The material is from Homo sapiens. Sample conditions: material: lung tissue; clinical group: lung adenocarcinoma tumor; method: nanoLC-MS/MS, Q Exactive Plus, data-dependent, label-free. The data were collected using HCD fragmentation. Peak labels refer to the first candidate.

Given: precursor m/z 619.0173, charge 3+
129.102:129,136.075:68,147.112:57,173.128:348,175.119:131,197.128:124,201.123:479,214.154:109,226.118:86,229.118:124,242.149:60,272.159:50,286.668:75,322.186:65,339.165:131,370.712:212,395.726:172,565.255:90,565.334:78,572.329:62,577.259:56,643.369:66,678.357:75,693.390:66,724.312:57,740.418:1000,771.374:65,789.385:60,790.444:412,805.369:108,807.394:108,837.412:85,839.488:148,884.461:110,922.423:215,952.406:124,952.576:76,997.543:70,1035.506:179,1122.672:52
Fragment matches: 175.12 is y1+ | 322.19 is y2+ | 572.33 is y4+ | 286.67 is y4++ | 643.37 is y5+ | 740.42 is y6+ | 370.71 is y6++ | 839.49 is y7+ | 952.58 is y8+ | 1122.67 is y10+ | 242.15 is b2+ | 789.39 is b7+ | 339.17 is b3-NH3+ | 771.37 is b7-H2O+ | 884.46 is b8-H2O+ | 997.54 is b9-H2O+ | 214.15 is a2+ | 197.13 is int. VP | 272.16 is int. TGL
Best match: QLNFQTGLLVPAHIFR selected as M+1, very likely, 90%
Chemical formula: C87H136N24O21; Bond coverage: 10 of 15; Source protein: Fibulin-2 (FBLN2, P98095); Location: 1090-1105; Neutral mass: 1854.030 Da (M+1 peak); Order taken from the database: Q1-L2, N3-T6, H13-I14